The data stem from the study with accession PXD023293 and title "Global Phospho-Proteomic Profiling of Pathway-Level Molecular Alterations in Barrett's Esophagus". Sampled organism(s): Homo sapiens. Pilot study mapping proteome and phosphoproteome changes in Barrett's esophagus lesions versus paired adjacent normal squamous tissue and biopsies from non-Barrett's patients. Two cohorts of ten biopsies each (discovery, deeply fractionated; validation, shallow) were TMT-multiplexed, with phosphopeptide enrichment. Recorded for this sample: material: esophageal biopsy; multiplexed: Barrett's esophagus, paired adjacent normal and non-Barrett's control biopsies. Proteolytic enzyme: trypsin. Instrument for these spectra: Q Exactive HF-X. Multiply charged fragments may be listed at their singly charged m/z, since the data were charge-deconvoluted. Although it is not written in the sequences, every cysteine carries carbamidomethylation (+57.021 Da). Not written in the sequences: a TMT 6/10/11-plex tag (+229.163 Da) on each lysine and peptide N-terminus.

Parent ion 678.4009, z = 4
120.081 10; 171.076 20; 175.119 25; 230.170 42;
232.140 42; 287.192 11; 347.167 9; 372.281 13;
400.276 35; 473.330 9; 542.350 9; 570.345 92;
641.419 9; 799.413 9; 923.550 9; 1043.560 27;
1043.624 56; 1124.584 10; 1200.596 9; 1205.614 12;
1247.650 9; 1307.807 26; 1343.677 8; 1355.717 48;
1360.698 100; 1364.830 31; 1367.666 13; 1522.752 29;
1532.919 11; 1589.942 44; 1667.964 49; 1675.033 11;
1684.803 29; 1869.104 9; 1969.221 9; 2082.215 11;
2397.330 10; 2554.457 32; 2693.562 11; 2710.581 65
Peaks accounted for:
  175.119 y1 +R
  1667.964 y12
  1043.624 b5
  1869.104 b10
  2082.215 b12 +VN
  2710.581 prec
  230.170 intact tag
Interpretation: IKNNDPKLEEVNLNNIR, 90%
Modified residues: only the fixed ones; Calculated mass: 2709.5746 Da; Bonds covered: 4 of 16; Taxon: Homo sapiens